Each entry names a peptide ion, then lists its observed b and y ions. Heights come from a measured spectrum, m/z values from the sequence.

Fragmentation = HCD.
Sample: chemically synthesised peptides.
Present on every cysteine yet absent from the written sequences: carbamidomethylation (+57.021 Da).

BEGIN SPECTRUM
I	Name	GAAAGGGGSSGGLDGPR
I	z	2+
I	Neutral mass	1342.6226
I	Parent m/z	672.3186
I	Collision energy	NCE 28
Peak m/z;Abundance;Ion
1215.5713;4;y15
1144.5342;14;y14
1073.4971;100;y13
1016.4756;50;y12
1015.4439;6;b14
959.4541;45;y11
902.4326;27;y10
845.4112;19;y9
758.3792;31;y8
673.2900;9;b10
671.3471;24;y7
614.3256;7;y6
608.2892;29;y15++
572.7707;44;y14++
557.3042;6;y5
537.2521;27;y13++
508.7414;8;y12++
499.2259;4;b8
480.2307;3;y11++
444.2201;8;y4
442.2045;6;b7
385.1830;13;b6
329.1932;34;y3
328.1616;17;b5
272.1717;4;y2
271.1401;28;b4
200.1030;72;b3
175.1190;7;y1
129.0659;11;b2
END SPECTRUM

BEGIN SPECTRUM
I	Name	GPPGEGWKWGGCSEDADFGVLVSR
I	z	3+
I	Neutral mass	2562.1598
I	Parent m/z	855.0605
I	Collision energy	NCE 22
Peak m/z;Abundance;Ion
1294.6273;6;y12
1207.5953;4;y11
1205.0500;100;y22++
1156.5237;12;y21++
1151.5153;5;b22++
1128.0129;5;y20++
1101.9811;3;b21++
1078.5527;19;y10
1063.4917;24;y19++
1052.4949;3;b10
1045.4391;3;b20++
1034.9810;7;y18++
995.4734;5;b9
967.3941;10;b18++
963.5258;17;y9
941.9412;14;y17++
893.8599;25;b17++
892.4887;25;y8
877.8938;11;y16++
809.3940;9;b8
800.8279;26;b15++
784.8541;3;y15++
777.4617;28;y7
743.3145;14;b14++
727.8326;2;y13++
681.2991;9;b7
678.7932;2;b13++
635.2771;4;b12++
630.3933;32;y6
604.3013;2;y11++
573.3719;5;y5
495.2198;5;b6
474.3035;24;y4
438.1983;20;b5
361.2194;10;y3
309.1557;5;b4
262.1510;15;y2
252.1343;8;b3
175.1190;4;y1
155.0815;48;b2
END SPECTRUM

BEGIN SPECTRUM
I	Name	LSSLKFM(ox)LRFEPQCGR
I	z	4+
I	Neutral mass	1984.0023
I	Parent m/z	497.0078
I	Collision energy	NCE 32
Peak m/z;Abundance;Ion
849.4343;8;y13++
792.8923;57;y12++
728.8448;93;y11++
684.8708;7;b11++
655.3106;15;y10++
624.6467;100;y15+++
617.2824;33;y5
595.6360;34;y14+++
581.7929;9;y9++
566.6253;22;y13+++
528.9307;19;y12+++
520.2296;6;y4
392.1711;40;y3
309.1448;6;y5++
201.1234;36;b2
175.1190;17;y1
END SPECTRUM

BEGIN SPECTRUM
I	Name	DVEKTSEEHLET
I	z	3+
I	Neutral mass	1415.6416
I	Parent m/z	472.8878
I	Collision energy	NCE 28
Peak m/z;Abundance;Ion
1055.4640;3;b9
945.4160;23;y8
918.4051;8;b8
844.3683;11;y7
789.3625;1;b7
757.3363;6;y6
660.3199;2;b6
649.2990;38;b11++
628.2937;7;y5
601.7804;100;y10++
584.7776;19;b10++
573.2878;4;b5
537.2591;18;y9++
528.2357;56;b9++
499.2511;7;y4
395.1849;1;b7++
362.1922;5;y3
344.1452;3;b3
249.1081;7;y2
215.1026;48;b2
120.0655;67;y1
END SPECTRUM

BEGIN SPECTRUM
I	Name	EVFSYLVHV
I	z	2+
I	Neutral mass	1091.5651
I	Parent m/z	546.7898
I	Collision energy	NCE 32
Peak m/z;Abundance;Ion
864.4614;41;y7
717.3930;45;y6
630.3610;32;y5
467.2976;22;y4
432.7343;3;y7++
354.2136;27;y3
315.6841;2;y5++
255.1452;100;y2
229.1183;25;b2
118.0863;3;y1
END SPECTRUM